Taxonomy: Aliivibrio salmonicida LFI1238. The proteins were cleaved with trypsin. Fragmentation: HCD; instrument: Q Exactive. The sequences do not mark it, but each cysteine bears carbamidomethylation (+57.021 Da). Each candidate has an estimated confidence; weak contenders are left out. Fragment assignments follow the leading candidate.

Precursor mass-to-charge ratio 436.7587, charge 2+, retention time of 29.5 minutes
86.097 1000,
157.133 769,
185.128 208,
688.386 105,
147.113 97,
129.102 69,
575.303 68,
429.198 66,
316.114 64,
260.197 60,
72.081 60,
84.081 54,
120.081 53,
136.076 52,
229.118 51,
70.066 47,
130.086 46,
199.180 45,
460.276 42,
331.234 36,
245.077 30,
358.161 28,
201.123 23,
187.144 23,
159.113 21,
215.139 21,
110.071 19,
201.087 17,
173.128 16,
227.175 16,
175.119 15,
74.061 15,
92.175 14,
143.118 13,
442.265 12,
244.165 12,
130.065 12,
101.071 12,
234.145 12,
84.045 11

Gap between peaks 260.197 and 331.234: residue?
Subtraction gives 71.037, which matches the residue mass of alanine (A) (71.037).

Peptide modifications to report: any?
No, nothing to report.

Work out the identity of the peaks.
147.113 y(1) +K, 260.197 y(2) +L, 331.234 y(3) +A, 460.276 y(4) +E, 575.303 y(5) +D, 688.386 y(6) +L, 185.128 b(2) +AL, 129.102 y(1)-H2O, 130.086 y(1)-NH3, 442.265 y(4)-H2O, 157.133 a(2), 199.180 int(LL-CO), 201.087 int(EA), 201.123 int(LD-CO), 227.175 int(LL), 229.118 int(LD), 245.077 int(DE), 316.114 int(DEA), 358.161 int(LDE), 429.198 int(LDEA), 84.045 imm. E-H2O, 84.081 imm. K-NH3, 86.097 imm. L/I

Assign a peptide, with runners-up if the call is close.
1) ALLDEALK [99%]

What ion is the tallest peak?
The ion imm. L/I gives the peak at m/z 86.097; it corresponds to the immonium ion of leucine or isoleucine.

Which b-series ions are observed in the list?
b2.

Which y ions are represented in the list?
y1, y2, y3, y4, y5 and y6.